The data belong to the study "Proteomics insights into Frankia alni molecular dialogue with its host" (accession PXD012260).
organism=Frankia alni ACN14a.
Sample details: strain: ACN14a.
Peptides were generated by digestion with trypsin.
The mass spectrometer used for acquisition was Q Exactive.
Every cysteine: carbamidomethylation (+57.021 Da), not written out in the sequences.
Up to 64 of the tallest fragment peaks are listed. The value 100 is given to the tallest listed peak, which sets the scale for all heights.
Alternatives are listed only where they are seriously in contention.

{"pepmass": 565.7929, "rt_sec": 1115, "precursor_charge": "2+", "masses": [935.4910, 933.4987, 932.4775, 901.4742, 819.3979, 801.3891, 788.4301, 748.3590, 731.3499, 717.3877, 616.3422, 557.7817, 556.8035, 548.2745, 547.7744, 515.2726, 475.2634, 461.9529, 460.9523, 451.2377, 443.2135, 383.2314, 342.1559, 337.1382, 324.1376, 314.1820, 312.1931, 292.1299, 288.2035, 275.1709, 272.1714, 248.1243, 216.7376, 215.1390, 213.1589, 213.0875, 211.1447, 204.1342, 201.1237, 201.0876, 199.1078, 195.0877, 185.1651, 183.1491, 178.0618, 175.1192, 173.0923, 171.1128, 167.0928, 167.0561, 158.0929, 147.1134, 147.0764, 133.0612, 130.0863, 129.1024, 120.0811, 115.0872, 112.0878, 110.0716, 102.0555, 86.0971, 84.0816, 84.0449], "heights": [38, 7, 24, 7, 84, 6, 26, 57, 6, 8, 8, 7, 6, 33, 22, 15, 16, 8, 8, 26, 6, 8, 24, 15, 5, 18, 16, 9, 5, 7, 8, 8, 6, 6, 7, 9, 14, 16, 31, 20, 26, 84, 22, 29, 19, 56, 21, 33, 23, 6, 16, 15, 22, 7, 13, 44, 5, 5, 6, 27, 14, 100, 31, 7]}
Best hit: TPIAGTDAAASR
Match probability: 99%
Mods: none
Chemical formula: C46H79N15O18
Monoisotopic mass: 1129.5728 Da
Matched intensity: 36%
Protein match: DNA hydrolase (FRAAL0511, Q0RTB5)
Residues: 155-166
Species: Frankia alni
Residues the ladder does not order: G5-D7, A8-S11
Fragment assignments: {"175.1192": "y1", "475.2634": "y5", "748.3590": "y8", "819.3979": "y9", "932.4775": "y10", "515.2726": "y11 2+", "199.1078": "b2", "312.1931": "b3", "383.2314": "b4", "158.0929": "y1-NH3", "801.3891": "y9-H2O", "171.1128": "a2", "86.0971": "immonium L/I", "112.0878": "immonium R-NH3"}